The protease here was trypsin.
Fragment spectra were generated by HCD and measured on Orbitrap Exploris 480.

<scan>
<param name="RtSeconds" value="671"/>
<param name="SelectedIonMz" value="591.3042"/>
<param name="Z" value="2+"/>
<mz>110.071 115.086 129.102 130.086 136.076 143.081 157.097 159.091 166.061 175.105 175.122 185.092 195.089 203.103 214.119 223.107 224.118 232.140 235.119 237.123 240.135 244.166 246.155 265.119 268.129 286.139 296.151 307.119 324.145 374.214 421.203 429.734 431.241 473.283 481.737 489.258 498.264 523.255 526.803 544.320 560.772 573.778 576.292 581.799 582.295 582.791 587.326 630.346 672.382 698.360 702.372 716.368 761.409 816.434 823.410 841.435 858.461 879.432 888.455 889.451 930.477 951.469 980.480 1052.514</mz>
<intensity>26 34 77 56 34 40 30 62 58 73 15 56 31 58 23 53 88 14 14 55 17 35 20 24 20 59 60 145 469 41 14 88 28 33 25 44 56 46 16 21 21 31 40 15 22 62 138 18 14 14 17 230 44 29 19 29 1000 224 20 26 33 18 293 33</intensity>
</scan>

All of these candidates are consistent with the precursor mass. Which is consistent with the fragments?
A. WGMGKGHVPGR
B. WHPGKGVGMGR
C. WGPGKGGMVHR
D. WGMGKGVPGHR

Select B (WHPGKGVGMGR).

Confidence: 99%
Matched peaks: 110.071: immonium H; 129.102: internal GV-CO; 157.097: internal GV; 159.091: immonium W; 214.119: internal GVG; 232.140: y2; 235.119: internal HP; 296.151: a2; 324.145: b2; 421.203: b3; 429.734: y9²⁺; 498.264: y10²⁺; 576.292: y6; 582.295: precursor-H2O²⁺; 582.791: precursor-NH3²⁺; 761.409: y8; 841.435: y9-NH3; 858.461: y9
Likely interfering peptide: TTTYENVQAR/2 at m/z 591.79, with 203.103: b2; 246.155: y2; 374.214: y3; 473.283: y4; 587.326: y5; 716.368: y6; 879.432: y7; 980.480: y8